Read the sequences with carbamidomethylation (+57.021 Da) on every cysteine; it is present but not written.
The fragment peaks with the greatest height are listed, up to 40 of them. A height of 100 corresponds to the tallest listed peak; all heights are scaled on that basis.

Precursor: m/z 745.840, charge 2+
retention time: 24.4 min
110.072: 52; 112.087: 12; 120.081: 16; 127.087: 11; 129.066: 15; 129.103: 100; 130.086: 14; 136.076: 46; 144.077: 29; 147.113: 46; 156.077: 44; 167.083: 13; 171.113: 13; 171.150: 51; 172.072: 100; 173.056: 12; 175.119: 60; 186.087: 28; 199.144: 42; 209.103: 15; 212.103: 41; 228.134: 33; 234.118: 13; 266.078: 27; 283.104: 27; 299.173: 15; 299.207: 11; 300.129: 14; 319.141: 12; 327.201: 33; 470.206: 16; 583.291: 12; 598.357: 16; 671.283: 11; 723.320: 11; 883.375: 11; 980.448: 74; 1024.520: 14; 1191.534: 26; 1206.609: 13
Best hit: (carb)-QQPNPGNELCYK, 99%
Bonds covered: 6 of 11
Precursor neutral mass: 1489.665 Da
Fragment assignments:
129.103,y1-H2O
130.086,y1-NH3
136.076,Imm-Y
144.077,a1
147.113,y1
172.072,b1
283.104,b2-NH3
300.129,b2
470.206,y3
583.291,y4
671.283,int(PGNELC)
980.448,y8

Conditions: Derived from Homo sapiens. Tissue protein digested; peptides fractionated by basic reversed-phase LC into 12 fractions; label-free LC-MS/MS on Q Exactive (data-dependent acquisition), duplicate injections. Sample conditions: material: lung tissue; clinical group: lung squamous cell carcinoma tumor; method: label-free LC-MS/MS, Q Exactive, basic reversed-phase fractionation; fraction: bRPLC fraction 02. The digestion used trypsin. Method used for fragmentation: HCD.